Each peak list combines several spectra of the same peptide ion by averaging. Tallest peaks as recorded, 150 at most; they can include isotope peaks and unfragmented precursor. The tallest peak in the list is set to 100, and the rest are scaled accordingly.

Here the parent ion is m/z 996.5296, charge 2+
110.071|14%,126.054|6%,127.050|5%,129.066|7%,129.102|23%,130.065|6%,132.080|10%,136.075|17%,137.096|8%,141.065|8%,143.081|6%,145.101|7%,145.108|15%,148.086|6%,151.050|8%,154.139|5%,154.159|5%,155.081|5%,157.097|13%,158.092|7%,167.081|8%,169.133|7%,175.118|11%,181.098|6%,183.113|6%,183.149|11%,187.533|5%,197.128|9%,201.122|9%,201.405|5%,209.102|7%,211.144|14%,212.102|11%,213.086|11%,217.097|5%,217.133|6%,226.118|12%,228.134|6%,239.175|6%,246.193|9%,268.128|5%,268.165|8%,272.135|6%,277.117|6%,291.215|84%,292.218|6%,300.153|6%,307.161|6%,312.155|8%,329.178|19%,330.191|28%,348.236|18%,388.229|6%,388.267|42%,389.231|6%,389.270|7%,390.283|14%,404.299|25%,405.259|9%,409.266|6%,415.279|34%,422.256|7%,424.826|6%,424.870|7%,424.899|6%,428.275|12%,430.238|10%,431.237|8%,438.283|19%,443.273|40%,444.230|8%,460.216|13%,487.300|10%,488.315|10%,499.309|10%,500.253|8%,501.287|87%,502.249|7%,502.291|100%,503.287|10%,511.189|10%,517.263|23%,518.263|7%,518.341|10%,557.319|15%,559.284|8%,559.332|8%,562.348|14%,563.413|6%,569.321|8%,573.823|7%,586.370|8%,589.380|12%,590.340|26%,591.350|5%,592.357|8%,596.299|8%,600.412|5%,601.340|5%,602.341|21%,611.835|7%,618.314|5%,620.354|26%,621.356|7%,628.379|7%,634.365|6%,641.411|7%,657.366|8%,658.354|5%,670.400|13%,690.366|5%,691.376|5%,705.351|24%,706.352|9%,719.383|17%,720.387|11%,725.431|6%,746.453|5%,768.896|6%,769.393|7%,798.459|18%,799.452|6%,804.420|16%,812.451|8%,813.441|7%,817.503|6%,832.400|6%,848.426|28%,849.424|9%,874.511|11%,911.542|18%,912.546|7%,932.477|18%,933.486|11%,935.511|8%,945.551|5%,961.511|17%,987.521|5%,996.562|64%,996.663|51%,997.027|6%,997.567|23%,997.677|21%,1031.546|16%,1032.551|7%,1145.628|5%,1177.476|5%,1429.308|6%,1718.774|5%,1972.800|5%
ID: (itraq4)-ANLFEELVQVSTEVNR - 99%
Calculated monoisotopic mass: 1991.0446 Da; Intensity explained: 20%; Cleavages seen: 12 of 15
Ions assigned:
  145.108 tag ion
  158.092 y1-NH3
  175.118 y1
  272.135 y2-NH3
  330.191 b2
  388.229 y3
  415.279 a3
  443.273 b3
  562.348 a4
  590.340 b4
  591.350 b4 M+1
  618.314 y5
  705.351 y6
  706.352 y6 M+1
  719.383 b5
  720.387 b5 M+1
  804.420 y7
  848.426 b6
  849.424 b6 M+1
  932.477 y8
  933.486 y8 M+1
  961.511 b7
  987.521 p-H2O 2+
  1031.546 y9
  1032.551 y9 M+1

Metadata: Sample source (organism): Plasmodium falciparum. Fragmentation = HCD.